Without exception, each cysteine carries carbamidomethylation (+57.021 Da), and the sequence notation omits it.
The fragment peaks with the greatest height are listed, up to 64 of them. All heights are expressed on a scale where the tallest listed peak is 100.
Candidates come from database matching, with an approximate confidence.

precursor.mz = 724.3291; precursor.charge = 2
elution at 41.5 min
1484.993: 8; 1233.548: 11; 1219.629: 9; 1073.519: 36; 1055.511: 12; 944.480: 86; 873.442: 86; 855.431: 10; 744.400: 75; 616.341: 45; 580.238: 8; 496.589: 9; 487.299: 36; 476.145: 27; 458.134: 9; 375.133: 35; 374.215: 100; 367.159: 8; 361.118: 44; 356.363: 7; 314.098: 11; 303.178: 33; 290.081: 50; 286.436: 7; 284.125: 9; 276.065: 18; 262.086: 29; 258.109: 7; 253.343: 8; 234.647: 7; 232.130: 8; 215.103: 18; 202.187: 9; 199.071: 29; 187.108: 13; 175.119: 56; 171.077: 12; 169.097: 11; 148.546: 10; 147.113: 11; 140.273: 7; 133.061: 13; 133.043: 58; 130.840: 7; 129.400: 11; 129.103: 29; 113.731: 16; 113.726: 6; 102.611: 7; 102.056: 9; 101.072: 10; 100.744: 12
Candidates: {"VDCEAEQEIAQR": 0.99}
PTMs: only the fixed ones | Elemental formula: C57H94N18O24S | Observed mass: 1446.644 Da | Order not fixed by the main ion series: V1-D2
Peak assignments: imm Q (101.072), imm E (102.056), imm C(cam) (133.043), y1 (175.119), a2 (187.108), b2 (215.103), int(EQ) (258.109), int(CE-CO) (262.086), int(DC) (276.065), int(CE) (290.081), y2 (303.178), int(CEA) (361.118), y3 (374.215), b3 (375.133), int(DCEA) (476.145), y4 (487.299), y5 (616.341), y6 (744.400), y7-H2O (855.431), y7 (873.442), y8 (944.480), y9-H2O (1055.511), y9 (1073.519), y10 (1233.548)

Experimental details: Proteins were proteolysed with trypsin. Source instrument: Q Exactive.